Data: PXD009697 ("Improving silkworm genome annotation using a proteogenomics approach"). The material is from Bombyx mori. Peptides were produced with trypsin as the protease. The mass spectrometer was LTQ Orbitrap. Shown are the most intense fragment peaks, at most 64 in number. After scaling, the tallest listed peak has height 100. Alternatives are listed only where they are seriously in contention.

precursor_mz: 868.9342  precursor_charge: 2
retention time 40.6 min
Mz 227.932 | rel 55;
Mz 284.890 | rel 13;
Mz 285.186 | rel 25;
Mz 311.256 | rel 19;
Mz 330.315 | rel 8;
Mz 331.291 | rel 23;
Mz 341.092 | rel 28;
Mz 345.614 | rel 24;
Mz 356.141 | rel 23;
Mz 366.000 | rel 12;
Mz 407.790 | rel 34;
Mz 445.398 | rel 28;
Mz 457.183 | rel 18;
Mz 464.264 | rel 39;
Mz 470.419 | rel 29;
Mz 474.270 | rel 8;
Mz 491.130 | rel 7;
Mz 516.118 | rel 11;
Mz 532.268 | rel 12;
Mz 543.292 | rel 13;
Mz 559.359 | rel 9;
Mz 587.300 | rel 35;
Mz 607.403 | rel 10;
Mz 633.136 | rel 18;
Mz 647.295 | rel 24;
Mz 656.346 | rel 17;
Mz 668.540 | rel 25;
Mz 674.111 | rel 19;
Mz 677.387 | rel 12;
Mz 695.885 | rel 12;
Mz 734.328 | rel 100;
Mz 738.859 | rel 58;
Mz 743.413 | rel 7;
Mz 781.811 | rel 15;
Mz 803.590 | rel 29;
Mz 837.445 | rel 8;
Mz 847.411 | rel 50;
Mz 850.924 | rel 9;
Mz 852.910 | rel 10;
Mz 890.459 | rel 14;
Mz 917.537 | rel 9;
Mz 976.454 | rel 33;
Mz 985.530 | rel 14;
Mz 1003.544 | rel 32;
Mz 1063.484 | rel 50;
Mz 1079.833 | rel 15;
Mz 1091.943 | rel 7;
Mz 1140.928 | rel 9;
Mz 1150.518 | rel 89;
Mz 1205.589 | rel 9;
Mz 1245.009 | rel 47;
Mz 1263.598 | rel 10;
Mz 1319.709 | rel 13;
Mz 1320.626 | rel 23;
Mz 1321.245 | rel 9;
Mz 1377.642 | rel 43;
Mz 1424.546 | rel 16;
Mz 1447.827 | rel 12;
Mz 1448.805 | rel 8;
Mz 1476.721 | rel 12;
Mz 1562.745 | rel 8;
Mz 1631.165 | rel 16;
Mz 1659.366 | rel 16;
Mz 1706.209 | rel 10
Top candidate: IFVGGLSSEISDDEIR, almost certain
Mods: none
Chemical formula: C75H121N19O28
Calculated monoisotopic mass: 1735.8628 Da
Mass error: -5.2 ppm
Bond coverage: 12 of 15
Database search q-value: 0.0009
Assignments: y4 (532.27) | y5 (647.30) | y6 (734.33) | y7 (847.41) | y8 (976.45) | y9 (1063.48) | y10 (1150.52) | y11 (1263.60) | y13 (1377.64) | y14 (1476.72) | y14++ (738.86) | b5 (474.27) | b9 (890.46) | b10 (1003.54) | b12 (1205.59) | b13 (1320.63) | b15 (1562.75) | b10-H2O (985.53)